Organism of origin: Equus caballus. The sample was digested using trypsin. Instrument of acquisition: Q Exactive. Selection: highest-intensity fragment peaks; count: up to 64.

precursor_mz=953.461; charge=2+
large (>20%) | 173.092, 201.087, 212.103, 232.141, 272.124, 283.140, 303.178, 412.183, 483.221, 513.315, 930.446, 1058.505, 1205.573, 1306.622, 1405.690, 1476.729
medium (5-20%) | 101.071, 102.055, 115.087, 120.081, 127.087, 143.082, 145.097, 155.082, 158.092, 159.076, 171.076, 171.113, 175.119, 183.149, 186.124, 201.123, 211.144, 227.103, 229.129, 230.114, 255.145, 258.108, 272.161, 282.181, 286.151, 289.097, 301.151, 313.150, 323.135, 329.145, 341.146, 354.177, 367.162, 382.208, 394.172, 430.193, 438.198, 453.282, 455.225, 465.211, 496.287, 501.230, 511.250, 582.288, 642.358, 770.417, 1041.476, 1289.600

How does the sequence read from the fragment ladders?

For the precursor at m/z 953.461 in charge state 2+, the neutral mass is 1904.907 Da.

For the y series, read from the C-terminus and start from water plus a proton (19.018):
y1 175.119: +156.101 = R
y2 232.141: +57.022 = G
y3 303.178: +71.037 = A
y5 513.315: +210.137 = possibly L/I + P
y6 642.358: +129.043 = E
y7 770.417: +128.059 = Q
y8 930.446: +160.029 = C(+57.02)
y9 1058.505: +128.059 = Q
y10 1205.573: +147.068 = F
y11 1306.622: +101.049 = T
y12 1405.690: +99.068 = V
y13 1476.729: +71.039 = A
From the last y ion to the whole peptide (MH+): 429.19 = unidentified residues

b ladder from the N-terminus, baseline proton = 1.007:
b2 201.087: +200.080 = possibly A + E
b3 272.124: +71.037 = A
b4 329.145: +57.021 = G
b5 430.193: +101.048 = T
b6 501.230: +71.037 = A

So far the sequence reads (200.080 Da)AGTAVTFQC[Carbamidomethyl]QE(210.137 Da)AGR, with masses in place of the unread parts.

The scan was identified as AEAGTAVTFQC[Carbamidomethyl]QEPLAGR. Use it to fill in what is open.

Gap 200.080 -> AE (200.080)
Gap 210.137 -> PL (210.137)
Whole peptide: calculated 1904.905 Da, measured 1904.907.

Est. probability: 0.99
Explained peaks: 1306.62 -> y11; 513.32 -> y5; 201.09 -> b2; 1205.57 -> y10; 1405.69 -> y12; 212.10 -> internal AGT-H2O; 232.14 -> y2; 930.45 -> y8; 1058.51 -> y9; 173.09 -> a2; 412.18 -> b5-H2O; 483.22 -> b6-H2O; 272.12 -> b3; 303.18 -> y3; 1476.73 -> y13; 230.11 -> internal AGT; 175.12 -> y1; 301.15 -> a4; 501.23 -> b6; 642.36 -> y6; 770.42 -> y7; 496.29 -> y5-NH3; 101.07 -> Q immonium; 120.08 -> F immonium; 430.19 -> b5; 1041.48 -> y9-NH3; 102.06 -> E immonium; 159.08 -> internal GT; 289.10 -> internal QC[Carbamidomethyl]; 258.11 -> internal QE; 158.09 -> y1-NH3; 582.29 -> b7-H2O; 272.16 -> internal TAV; 282.18 -> internal PLA; 211.14 -> internal PL; 1289.60 -> y11-NH3; 329.15 -> b4; 171.11 -> internal AV; 183.15 -> internal PL-CO; 227.10 -> internal EP; 286.15 -> y3-NH3; 201.12 -> internal VT